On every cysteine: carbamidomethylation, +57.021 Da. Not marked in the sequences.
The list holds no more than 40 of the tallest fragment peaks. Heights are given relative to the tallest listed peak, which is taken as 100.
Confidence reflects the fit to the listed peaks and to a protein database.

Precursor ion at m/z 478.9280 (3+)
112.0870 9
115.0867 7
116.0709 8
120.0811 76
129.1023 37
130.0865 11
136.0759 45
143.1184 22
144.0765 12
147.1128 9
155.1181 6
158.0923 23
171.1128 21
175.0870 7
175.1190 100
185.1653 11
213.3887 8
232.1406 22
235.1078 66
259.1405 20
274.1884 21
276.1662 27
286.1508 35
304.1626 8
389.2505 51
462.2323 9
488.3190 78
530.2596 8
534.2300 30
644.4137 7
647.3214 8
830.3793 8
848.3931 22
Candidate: FRDDLGSGVVITR
Estimated confidence: confident
Modifications: none; Monoisotopic mass: 1433.7627 Da; Matched intensity: 61%; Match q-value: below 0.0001; Neutral mass: 1433.762 Da; Residues whose order the peaks leave open: F1-D4, L5-S7
Fragment ions:
112.0870  imm R-NH3
120.0811  imm F
143.1184  internal LG-CO
144.0765  b2-NH3++
158.0923  y1-NH3
171.1128  internal LG
175.1190  y1
259.1405  y2-NH3
276.1662  y2
389.2505  y3
488.3190  y4
534.2300  b4
644.4137  y6
830.3793  b8-H2O
848.3931  b8

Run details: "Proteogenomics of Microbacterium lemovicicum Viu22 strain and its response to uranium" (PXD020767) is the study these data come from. The biological material was derived from Microbacterium sp. LEw-1055. The sample: strain: Viu22. Digestion of the proteins employed trypsin. MS instrument: Q Exactive HF.